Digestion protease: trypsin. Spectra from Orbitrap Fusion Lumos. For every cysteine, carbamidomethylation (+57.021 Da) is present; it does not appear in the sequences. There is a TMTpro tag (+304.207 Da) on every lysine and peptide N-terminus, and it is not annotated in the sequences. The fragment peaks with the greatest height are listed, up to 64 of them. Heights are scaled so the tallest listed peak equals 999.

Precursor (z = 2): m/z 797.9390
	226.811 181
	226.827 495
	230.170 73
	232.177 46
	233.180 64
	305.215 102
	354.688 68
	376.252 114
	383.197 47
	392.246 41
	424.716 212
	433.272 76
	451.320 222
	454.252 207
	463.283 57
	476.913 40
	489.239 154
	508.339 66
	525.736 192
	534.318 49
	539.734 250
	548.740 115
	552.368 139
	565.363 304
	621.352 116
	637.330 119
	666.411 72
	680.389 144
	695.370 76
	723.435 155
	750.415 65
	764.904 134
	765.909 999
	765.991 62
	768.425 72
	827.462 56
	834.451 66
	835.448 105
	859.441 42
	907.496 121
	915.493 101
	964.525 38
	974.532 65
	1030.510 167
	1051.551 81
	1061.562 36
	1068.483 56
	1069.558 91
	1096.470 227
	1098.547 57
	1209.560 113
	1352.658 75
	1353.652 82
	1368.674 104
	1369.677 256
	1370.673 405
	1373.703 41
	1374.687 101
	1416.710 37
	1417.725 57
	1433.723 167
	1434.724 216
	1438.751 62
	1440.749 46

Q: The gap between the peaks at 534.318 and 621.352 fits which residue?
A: Between the peaks lies a gap of 87.034, matching serine (S), for which the residue mass is 87.032.

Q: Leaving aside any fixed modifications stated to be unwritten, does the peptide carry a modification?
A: Yes. On the peptide: deamidation on N7.

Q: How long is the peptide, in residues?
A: Residue count: 10.

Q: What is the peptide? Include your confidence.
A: {"ASASFFN(+0.98)GGK": 0.99}

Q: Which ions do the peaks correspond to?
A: tag ion (305.215), b1 (376.252), y1 (451.320), b2 (463.283), y2 (508.339), b3 (534.318), y3 (565.363), b4 (621.352), y4 (680.389), b5-H2O (750.415), b5 (768.425), y5 (827.462), b6 (915.493), y6 (974.532), b7 (1030.510), y7 (1061.562)

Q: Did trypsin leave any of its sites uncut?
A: No missed sites.